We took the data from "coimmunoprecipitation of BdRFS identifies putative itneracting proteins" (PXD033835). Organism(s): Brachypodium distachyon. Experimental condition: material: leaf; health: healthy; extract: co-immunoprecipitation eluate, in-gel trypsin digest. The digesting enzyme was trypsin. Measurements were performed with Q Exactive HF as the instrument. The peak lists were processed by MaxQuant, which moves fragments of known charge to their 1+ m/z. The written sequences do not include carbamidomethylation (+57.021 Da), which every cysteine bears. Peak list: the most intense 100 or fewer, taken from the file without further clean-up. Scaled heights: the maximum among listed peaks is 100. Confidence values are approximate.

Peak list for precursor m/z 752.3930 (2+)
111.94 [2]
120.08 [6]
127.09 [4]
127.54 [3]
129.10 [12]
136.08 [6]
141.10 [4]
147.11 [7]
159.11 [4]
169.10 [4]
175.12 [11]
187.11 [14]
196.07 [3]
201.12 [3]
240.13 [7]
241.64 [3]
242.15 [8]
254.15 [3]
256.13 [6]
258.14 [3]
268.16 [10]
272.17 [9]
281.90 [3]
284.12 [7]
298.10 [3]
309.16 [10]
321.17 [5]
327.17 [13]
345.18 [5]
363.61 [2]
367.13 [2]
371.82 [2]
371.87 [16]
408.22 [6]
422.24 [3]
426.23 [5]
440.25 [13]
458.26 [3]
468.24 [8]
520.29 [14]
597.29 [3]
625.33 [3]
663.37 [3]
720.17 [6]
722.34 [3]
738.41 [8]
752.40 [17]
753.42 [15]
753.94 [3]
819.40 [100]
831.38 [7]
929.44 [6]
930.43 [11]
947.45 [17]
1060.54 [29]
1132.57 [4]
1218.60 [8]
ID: VSVSALQPSDTFPR
Match confidence: 0.99
Share of listed intensity explained: 57%
Cleavages seen: 8 of 13
Species: Brachypodium distachyon
Peaks accounted for: 175.12 y1 | 520.29 y4 | 722.34 y6 | 819.40 y7 | 947.45 y8 | 1060.54 y9 | 1218.60 y11 | 187.11 b2 | 929.44 y8-H2O | 930.43 y8-NH3 | 169.10 b2-H2O | 268.16 b3-H2O | 426.23 b5-H2O | 159.11 a2 | 752.40 p^2 | 240.13 int. VSA-H2O | 242.15 int. LQ | 258.14 int. VSA | 345.18 int. SVSA | 120.08 F immonium